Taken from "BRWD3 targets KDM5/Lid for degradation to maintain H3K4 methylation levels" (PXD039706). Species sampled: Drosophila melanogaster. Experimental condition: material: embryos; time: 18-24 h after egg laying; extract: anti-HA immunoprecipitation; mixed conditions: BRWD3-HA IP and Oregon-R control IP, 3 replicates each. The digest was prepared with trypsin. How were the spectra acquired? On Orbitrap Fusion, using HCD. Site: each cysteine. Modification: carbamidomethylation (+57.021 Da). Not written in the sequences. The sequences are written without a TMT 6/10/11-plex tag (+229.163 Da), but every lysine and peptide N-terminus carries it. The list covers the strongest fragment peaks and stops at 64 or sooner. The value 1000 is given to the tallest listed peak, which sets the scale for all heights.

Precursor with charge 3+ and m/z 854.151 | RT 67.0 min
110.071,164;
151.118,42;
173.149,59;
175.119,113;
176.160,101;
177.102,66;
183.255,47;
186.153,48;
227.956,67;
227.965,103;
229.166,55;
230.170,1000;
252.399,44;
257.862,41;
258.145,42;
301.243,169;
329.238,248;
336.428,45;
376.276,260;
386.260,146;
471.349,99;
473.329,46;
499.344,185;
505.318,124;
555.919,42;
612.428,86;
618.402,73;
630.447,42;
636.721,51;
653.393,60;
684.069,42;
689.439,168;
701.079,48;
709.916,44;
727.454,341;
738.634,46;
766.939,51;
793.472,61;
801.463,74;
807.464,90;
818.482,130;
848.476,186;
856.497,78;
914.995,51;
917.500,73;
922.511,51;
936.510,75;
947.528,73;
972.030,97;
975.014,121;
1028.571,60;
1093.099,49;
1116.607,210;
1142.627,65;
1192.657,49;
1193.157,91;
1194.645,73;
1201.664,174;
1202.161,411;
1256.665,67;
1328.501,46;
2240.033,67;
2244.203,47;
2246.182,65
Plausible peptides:
1. VGLIDETANNKEEAIEK - 0.99
Modified residues: only the fixed ones
Elemental formula: C103[13C]12H193N24[15N]3O37
Calculated mass: 2559.4364 Da
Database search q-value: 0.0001
Species: Drosophila melanogaster
Precursor neutral mass: 2559.431 Da
Annotation: 376.28 y1; 505.32 y2; 618.40 y3; 689.44 y4; 818.48 y5; 947.53 y6; 709.92 y8²⁺; 766.94 y9²⁺; 917.50 y12²⁺; 975.01 y13²⁺; 1116.61 y16²⁺; 329.24 b1; 386.26 b2; 499.34 b3; 612.43 b4; 727.45 b5; 856.50 b6; 1142.63 b9; 1256.67 b10; 807.46 b11²⁺; 936.51 b13²⁺; 972.03 b14²⁺; 1093.10 b16²⁺; 801.46 y5-NH3; 301.24 a1; 471.35 a3; 848.48 precursor-NH3³⁺; 230.17 whole tag